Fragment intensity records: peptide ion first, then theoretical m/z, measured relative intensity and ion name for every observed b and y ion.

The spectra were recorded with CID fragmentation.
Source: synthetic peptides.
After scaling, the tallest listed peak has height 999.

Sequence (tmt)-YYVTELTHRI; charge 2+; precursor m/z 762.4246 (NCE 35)
393.234	230	b1
425.262	38	y3
484.780	38	y8^2
526.310	115	y4
556.297	307	b2
618.827	77	b8^2
639.394	538	y5
655.365	269	b3
696.877	999	b9^2
756.413	38	b4
869.484	269	y7
885.456	461	b5
968.552	269	y8
998.540	154	b6
1099.587	192	b7
1131.616	423	y9

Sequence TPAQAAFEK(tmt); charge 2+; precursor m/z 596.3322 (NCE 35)
199.108	60	b2
270.145	110	b3
362.216	40	y4^2
376.276	689	y1
397.734	20	y5^2
398.203	250	b4
461.763	60	y6^2
469.241	320	b5
497.282	120	y7^2
505.318	999	y2
540.278	270	b6
545.808	170	y8^2
652.387	949	y3
687.346	210	b7
723.424	789	y4
794.461	689	y5
816.389	230	b8
922.520	200	y6
993.557	100	y7

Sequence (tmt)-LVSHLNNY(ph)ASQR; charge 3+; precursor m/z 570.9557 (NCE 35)
175.119	100	y1
231.127	10	y4^2
303.178	80	y2
333.710	999	b4^2
343.254	90	b1
352.642	20	y5^2
390.210	599	y3
409.663	40	y6^2
442.323	280	b2
447.274	659	b6^2
461.247	380	y4
466.685	100	y7^2
504.295	270	b7^2
523.227	589	y8^2
529.355	749	b3
591.756	70	y9^2
625.810	500	b8^2
635.272	50	y10^2
661.329	250	b9^2
666.414	909	b4
684.806	40	y11^2
704.276	370	y5
704.845	160	b10^2
768.874	90	b11^2
779.498	200	b5
818.319	559	y6
893.541	40	b6
932.362	789	y7
1007.584	10	b7
1045.446	140	y8

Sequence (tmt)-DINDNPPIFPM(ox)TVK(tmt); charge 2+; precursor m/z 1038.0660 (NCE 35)
345.197	50	b1
376.276	100	y1
458.281	50	b2
475.344	20	y2
572.324	60	b3
576.392	50	y3
589.346	30	y8^2
637.873	40	y9^2
687.351	999	b4
801.394	689	b5
820.480	270	y5
898.447	120	b6
967.548	170	y6
1080.632	40	y7
1108.584	230	b8
1177.685	90	y8
1255.652	280	b9
1274.738	460	y9
1388.781	410	y10
1499.740	10	b11
1503.808	20	y11
1600.788	10	b12
1617.851	30	y12
1699.856	40	b13
1730.935	20	y13

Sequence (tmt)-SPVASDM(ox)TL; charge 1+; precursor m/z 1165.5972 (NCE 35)
513.323	170	b3
584.361	170	b4
653.281	30	y6
671.393	110	b5
786.419	999	b6
849.402	320	y8
933.455	110	b7
1034.503	190	b8

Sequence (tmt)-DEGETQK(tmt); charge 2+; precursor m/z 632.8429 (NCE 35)
345.197	538	b1
376.276	692	y1
460.748	115	y6^2
474.240	500	b2
504.334	307	y2
531.261	192	b3
605.382	999	y3
660.304	500	b4
734.425	192	y4
761.352	307	b5
791.446	884	y5
889.410	269	b6
920.489	577	y6

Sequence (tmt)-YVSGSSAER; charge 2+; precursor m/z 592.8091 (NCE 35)
175.119	240	y1
304.162	50	y2
347.162	20	y7^2
375.199	140	y3
393.234	10	b1
396.696	60	y8^2
462.231	90	y4
492.302	699	b2
549.263	100	y5
579.334	230	b3
606.284	110	y6
636.355	200	b4
693.316	310	y7
723.387	290	b5
792.385	270	y8
810.419	430	b6
881.457	410	b7
1010.499	999	b8

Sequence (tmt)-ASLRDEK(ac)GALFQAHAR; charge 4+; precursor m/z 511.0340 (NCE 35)
175.119	20	y1
192.111	20	y3^2
227.630	20	y4^2
246.156	40	y2
291.659	10	y5^2
365.193	50	y6^2
376.879	40	b8^3
383.215	150	y3
386.729	30	b5^2
400.558	20	b9^3
421.735	20	y7^2
438.252	10	b10^3
451.251	30	b6^2
454.252	280	y4
485.764	10	y9^2
487.275	10	b11^3
536.303	20	b7^2
553.640	30	b13^3
564.814	110	b8^2
570.817	20	y10^2
582.311	200	y5
599.327	50	b14^3
600.333	430	b9^2
623.006	10	b15^3
657.424	999	b4
729.379	80	y6
730.409	330	b11^2
794.438	100	b12^2
829.957	60	b13^2

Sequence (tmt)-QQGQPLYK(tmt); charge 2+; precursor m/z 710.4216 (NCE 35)
358.229	220	b1
375.242	30	y4^2
376.276	270	y1
486.287	170	b2
539.339	250	y2
543.309	140	b3
652.423	70	y3
671.367	779	b4
749.476	999	y4
768.420	30	b5
877.534	40	y5
881.504	170	b6
934.556	280	y6
1044.568	200	b7
1062.615	190	y7

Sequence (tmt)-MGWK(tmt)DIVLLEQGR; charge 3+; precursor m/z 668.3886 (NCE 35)
301.666	10	y5^2
360.199	170	y3
361.211	80	b1
418.232	20	b2
481.288	80	b4^2
489.242	70	y4
538.802	999	b5^2
595.344	410	b6^2
602.326	90	y5
604.311	50	b3
644.878	500	b7^2
700.427	80	y10^2
701.420	529	b8^2
715.410	150	y6
757.962	260	b9^2
793.467	40	y11^2
814.478	140	y7
822.483	569	b10^2
886.513	90	b11^2
915.023	110	b12^2
927.562	440	y8
1042.589	50	y9

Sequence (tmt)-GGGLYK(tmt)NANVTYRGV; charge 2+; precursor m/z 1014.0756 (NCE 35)
287.192	14	b1
331.209	71	y3
344.213	86	b2
401.235	257	b3
494.272	128	y4
497.259	114	y9^2
514.319	200	b4
574.845	29	b7^2
595.320	400	y5
610.364	100	b8^2
667.385	385	b9^2
675.888	143	y10^2
677.382	200	b5
694.388	243	y6
716.919	585	b10^2
757.420	200	y11^2
767.443	542	b11^2
808.431	185	y7
813.962	214	y12^2
842.473	371	y13^2
848.975	514	b12^2
870.983	442	y14^2
879.468	528	y8
927.025	999	b13^2
955.536	913	b14^2
993.511	271	y9
1034.640	271	b6
1148.683	185	b7
1219.720	200	b8
1333.763	385	b9
1350.769	157	y10
1432.831	214	b10
1513.832	214	y11
1533.879	43	b11
1626.917	29	y12
1683.938	14	y13
1696.942	86	b12
1740.959	43	y14
1853.043	157	b13

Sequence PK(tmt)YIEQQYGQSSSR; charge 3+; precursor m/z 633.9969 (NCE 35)
262.151	50	y2
309.694	240	b3^2
311.151	20	y6^2
349.183	110	y3
366.236	140	b4^2
392.683	30	y7^2
430.758	350	b5^2
436.215	290	y4
455.318	290	b2
456.712	90	y8^2
494.787	430	b6^2
520.741	40	y9^2
558.816	839	b7^2
564.274	140	y5
585.263	70	y10^2
618.381	509	b3
621.295	879	y6
640.348	60	b8^2
641.805	20	y11^2
668.859	80	b9^2
723.336	80	y12^2
731.465	300	b4
732.888	240	b10^2
776.404	90	b11^2
784.358	999	y7
819.920	40	b12^2
860.508	310	b5
863.436	60	b13^2
901.965	10	y13^2
912.417	330	y8
988.567	100	b6
1040.476	220	y9
1116.625	30	b7
1169.518	230	y10

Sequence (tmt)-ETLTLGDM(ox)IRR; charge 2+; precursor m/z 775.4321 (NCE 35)
359.213	125	b1
591.340	375	y4
596.329	250	y10^2
688.376	125	b10^2
959.525	999	b7
1375.745	375	b10

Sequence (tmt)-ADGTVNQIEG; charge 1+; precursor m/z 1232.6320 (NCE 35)
416.234	270	b2
473.256	60	b3
574.303	160	b4
673.372	230	b5
760.384	10	y7
787.415	280	b6
817.405	10	y8
915.473	879	b7
932.432	30	y9
1028.557	759	b8
1157.600	999	b9